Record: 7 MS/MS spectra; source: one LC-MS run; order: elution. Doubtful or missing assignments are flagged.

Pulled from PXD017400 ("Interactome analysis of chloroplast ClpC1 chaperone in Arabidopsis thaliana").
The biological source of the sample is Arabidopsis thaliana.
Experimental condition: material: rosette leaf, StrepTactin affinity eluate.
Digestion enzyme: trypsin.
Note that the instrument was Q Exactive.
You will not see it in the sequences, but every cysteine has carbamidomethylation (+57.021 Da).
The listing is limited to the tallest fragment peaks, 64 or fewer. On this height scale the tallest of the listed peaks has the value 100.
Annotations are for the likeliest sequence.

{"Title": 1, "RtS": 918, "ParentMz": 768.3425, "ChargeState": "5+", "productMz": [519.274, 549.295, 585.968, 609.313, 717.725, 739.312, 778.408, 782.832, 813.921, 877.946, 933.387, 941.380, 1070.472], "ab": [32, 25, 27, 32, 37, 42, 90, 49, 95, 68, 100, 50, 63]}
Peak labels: {"1070.47": "y10", "941.38": "y19(2+)", "933.39": "y28(3+)", "778.41": "b14(2+)", "519.27": "b14(3+)", "813.92": "b15(2+)", "877.95": "b16(2+)", "609.31": "b17(3+)"}
Rank 1: IKEKLPGHHDQSGQAQAMGGM(ox)GSGYDAGGYGGEHHEK (35%); IKEKLPGHHDQSGQAQAM(ox)GGMGSGYDAGGYGGEHHEK (25%)

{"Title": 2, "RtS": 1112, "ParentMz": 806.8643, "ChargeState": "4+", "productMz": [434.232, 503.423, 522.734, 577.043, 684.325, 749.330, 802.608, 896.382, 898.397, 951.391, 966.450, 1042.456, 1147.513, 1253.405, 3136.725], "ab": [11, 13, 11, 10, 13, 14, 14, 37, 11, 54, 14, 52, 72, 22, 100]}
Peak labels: {"434.23": "y4", "749.33": "y7", "951.39": "y9", "1147.51": "y11", "898.40": "y17(2+)", "896.38": "b9", "802.61": "parent-NH3(4+)"}
Rank 1: HQTEGGGTQFVSLSDKGSNM(ox)PVSDEGEGETK (60%)

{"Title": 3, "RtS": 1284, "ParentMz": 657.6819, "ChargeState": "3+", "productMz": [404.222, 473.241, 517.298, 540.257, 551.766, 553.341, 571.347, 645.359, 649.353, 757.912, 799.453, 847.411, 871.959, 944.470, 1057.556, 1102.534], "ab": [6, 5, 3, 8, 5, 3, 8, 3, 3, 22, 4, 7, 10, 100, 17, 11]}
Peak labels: {"517.30": "y5", "645.36": "y6", "847.41": "y8", "944.47": "y9", "1057.56": "y10", "757.91": "y14(2+)", "871.96": "y16(2+)", "540.26": "b5-H2O"}
Rank 1: EVEVTVEKIPSDQIAEGK (90%)
Chemical formula: C85H143N21O32
Bonds covered: 7 of 17

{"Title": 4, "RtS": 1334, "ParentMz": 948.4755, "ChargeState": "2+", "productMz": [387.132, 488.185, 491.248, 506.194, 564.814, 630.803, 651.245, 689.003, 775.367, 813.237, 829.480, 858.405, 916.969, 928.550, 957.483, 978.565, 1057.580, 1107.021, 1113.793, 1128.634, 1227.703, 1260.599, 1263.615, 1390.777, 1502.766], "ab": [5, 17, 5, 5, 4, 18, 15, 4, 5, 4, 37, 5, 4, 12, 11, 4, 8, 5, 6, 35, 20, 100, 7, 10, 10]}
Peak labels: {"491.25": "y5", "829.48": "y8", "928.55": "y9", "1057.58": "y10", "1128.63": "y11", "564.81": "y11(2+)", "1227.70": "y12", "1390.78": "y13", "506.19": "b5", "387.13": "b4-H2O", "488.19": "b5-H2O", "651.25": "b6-H2O", "775.37": "b8-CH4SO"}
Rank 1: (ac)-AM(ox)SGTYVAEVPLKGSAEK (90%)
Chemical formula: C82H134N20O29S
Bonds covered: 7 of 17

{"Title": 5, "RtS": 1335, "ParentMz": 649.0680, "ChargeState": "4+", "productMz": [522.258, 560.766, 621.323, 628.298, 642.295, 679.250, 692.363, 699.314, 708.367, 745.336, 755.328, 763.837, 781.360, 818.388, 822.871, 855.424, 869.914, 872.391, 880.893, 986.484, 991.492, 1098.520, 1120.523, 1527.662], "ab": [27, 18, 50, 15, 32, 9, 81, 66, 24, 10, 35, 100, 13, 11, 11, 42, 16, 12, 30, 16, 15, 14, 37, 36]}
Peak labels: {"522.26": "y4", "621.32": "y5", "692.36": "y6", "855.42": "y7", "1098.52": "y9", "869.91": "b15(2+)"}
Rank 1: LVPSEHKDSPLEYNEYAVYDPK (60%)

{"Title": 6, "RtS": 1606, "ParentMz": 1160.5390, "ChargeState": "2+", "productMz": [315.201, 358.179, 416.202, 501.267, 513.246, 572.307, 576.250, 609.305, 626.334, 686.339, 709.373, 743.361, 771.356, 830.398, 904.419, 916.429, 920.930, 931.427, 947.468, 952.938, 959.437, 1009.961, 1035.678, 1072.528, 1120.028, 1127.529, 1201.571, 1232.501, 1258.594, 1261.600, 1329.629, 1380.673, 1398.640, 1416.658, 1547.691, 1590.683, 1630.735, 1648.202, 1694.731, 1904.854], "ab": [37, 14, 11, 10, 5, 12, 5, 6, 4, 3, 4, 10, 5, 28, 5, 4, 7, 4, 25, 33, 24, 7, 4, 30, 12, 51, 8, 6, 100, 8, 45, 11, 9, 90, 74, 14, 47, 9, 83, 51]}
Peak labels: {"315.20": "y3", "501.27": "y5", "572.31": "y6", "686.34": "y7", "743.36": "y8", "830.40": "y9", "959.44": "y10", "1072.53": "y11", "1201.57": "y12", "1258.59": "y13", "1329.63": "y14", "1416.66": "y15", "1547.69": "y16", "1694.73": "y17", "1904.85": "y19", "952.94": "y19(2+)", "1009.96": "y20(2+)", "416.20": "b4", "513.25": "b5", "626.33": "b6", "904.42": "b8", "1398.64": "y15-H2O", "1630.74": "y17-CH4SO", "609.31": "b6-NH3", "709.37": "b7-CH4SO", "358.18": "internal-PIM(ox)", "576.25": "internal-PIM(ox)MS"}
Rank 1: MGINPIM(ox)MSAGELESGNAGEPAK (90%); MGINPIMM(ox)SAGELESGNAGEPAK (5%)
Chemical formula: C95H158N26O35S3
Bonds covered: 17 of 22

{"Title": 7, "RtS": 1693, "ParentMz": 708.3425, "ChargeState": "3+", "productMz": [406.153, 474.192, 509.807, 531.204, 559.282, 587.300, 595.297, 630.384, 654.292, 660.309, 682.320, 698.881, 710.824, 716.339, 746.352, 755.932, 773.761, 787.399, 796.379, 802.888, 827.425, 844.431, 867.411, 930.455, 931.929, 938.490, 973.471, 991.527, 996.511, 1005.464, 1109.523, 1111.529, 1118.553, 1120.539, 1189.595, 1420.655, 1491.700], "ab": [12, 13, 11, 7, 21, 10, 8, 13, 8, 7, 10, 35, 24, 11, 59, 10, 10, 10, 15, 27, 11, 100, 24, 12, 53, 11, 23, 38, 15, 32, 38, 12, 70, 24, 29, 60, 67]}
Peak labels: {"844.43": "y6", "973.47": "y7", "1120.54": "y8", "682.32": "y10(2+)", "1420.66": "y11", "710.82": "y11(2+)", "1491.70": "y12", "746.35": "y12(2+)", "802.89": "y13(2+)", "867.41": "y14(2+)", "931.93": "y15(2+)", "1005.46": "y16(2+)"}
Rank 1: LFEEIAGNEFEPWEREK (99%)
Chemical formula: C97H139N23O31
Bonds covered: 10 of 16